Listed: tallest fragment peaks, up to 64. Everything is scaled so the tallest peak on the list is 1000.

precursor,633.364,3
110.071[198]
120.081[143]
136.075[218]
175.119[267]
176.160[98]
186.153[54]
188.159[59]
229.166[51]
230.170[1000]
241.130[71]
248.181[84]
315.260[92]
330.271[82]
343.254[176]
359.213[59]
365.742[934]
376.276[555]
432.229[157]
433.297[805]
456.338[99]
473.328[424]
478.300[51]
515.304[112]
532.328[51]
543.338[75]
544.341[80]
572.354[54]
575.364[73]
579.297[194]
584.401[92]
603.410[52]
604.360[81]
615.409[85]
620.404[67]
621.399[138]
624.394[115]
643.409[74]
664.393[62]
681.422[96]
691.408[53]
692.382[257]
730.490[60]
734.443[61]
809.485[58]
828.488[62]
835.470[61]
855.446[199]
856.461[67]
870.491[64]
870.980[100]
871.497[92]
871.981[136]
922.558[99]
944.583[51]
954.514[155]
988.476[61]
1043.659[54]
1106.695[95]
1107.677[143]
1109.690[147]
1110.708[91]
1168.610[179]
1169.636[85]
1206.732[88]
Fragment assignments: y1 +K(+229.16) (376.276); y2 +P (473.328); y4^2 +TR (365.742); b2 +(+229.16)-SD (432.229); b3 +F (579.297); b4 +I (692.382); b5 +Y (855.446); b6 +V (954.514); b8 +VD (1168.610); immonium F (120.081); immonium Y (136.075); tag ion (230.170)
Top candidate: (+229.16)-SDFIYVVDTRPK(+229.16)
Estimated probability: 0.99
Modifications: a TMT 6/10/11-plex tag on the N-terminus and a TMT 6/10/11-plex tag on K12
Monoisotopic mass: 1897.0715 Da
Explained intensity: 46%
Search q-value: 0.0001
From protein: Myotubularin related protein 7 (Mtmr7, A0A8I6GGY0)
Position in protein: 257-268
Protein's organism: Rattus norvegicus
Measured neutral mass: 1897.070 Da
Residues the ladder does not order: S1-D2, V7-D8, T9-R10

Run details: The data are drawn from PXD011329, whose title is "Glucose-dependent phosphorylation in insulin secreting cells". The sample was prepared from Rattus norvegicus. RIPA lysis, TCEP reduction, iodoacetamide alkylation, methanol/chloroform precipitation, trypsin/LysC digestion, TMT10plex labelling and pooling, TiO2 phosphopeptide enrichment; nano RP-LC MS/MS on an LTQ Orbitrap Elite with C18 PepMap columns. Recorded for this sample: strain: INS-1E; material: cell lysate; medium: Krebs-Ringer bicarbonate HEPES buffer; multiplexed conditions: high glucose 16.7 mM and low glucose 2.5 mM at 5, 30 and 60 min. Proteolysis: trypsin. The instrument in this experiment was LTQ Orbitrap Elite.